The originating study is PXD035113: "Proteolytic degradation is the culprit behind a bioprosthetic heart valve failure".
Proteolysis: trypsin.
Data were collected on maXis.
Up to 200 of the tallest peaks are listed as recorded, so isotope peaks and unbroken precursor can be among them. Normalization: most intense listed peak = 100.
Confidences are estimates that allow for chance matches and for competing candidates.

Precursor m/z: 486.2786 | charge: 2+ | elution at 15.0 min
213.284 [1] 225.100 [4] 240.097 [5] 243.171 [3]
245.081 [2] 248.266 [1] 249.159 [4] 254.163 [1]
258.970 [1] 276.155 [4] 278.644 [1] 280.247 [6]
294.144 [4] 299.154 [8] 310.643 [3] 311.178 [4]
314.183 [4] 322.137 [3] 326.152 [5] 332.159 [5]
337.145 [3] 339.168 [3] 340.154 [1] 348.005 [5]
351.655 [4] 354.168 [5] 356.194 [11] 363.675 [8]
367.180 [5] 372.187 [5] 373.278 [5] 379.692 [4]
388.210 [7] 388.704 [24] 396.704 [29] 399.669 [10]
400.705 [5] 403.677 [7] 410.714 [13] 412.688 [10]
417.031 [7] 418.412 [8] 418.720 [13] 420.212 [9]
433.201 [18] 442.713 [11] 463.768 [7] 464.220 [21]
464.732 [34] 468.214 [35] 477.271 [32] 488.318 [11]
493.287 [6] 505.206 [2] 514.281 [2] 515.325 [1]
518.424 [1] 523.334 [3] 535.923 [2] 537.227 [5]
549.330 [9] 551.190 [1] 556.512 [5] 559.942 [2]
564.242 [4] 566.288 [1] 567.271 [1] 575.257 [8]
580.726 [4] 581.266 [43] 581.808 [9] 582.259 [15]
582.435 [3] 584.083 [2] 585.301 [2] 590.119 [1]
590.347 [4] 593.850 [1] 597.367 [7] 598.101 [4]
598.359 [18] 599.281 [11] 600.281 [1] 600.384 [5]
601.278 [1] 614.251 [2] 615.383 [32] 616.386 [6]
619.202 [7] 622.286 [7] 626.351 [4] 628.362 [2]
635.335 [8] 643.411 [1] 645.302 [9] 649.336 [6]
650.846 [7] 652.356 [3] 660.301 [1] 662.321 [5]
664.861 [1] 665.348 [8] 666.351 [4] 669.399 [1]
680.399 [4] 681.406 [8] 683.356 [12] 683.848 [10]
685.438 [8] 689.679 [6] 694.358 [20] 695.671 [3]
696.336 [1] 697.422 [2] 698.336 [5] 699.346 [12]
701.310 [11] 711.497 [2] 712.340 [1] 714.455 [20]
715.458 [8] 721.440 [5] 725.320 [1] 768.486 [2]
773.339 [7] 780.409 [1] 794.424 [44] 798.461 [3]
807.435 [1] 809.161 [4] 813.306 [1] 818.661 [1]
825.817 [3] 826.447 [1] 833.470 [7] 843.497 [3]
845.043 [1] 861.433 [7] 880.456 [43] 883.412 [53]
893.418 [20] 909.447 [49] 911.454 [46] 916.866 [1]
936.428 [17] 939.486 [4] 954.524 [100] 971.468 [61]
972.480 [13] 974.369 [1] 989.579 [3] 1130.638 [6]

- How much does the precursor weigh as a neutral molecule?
  It comes to 970.543 Da, via (m/z − 1.00728) × 2.

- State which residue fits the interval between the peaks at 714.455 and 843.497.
  Taking the difference yields 129.042, in agreement with glutamate (E), residue mass 129.043.

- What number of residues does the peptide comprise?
  8 residues long.

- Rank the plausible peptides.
  QEVQNLIK, 98%

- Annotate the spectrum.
  240.097 [b2-18], 243.171 [y2-17], 339.168 [b3-18], 340.154 [b3-17], 373.278 [y3], 468.214 [b4-17], 477.271 [precursor-18^2+], 581.266 [b5-18], 582.259 [b5-17], 598.359 [y5-17], 599.281 [b5], 600.281 [b5 isotope], 615.383 [y5], 616.386 [y5 isotope], 694.358 [b6-18], 697.422 [y6-17], 714.455 [y6], 715.458 [y6 isotope], 807.435 [b7-18], 843.497 [y7]

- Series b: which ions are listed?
  b5.

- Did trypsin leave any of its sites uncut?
  Count: 0.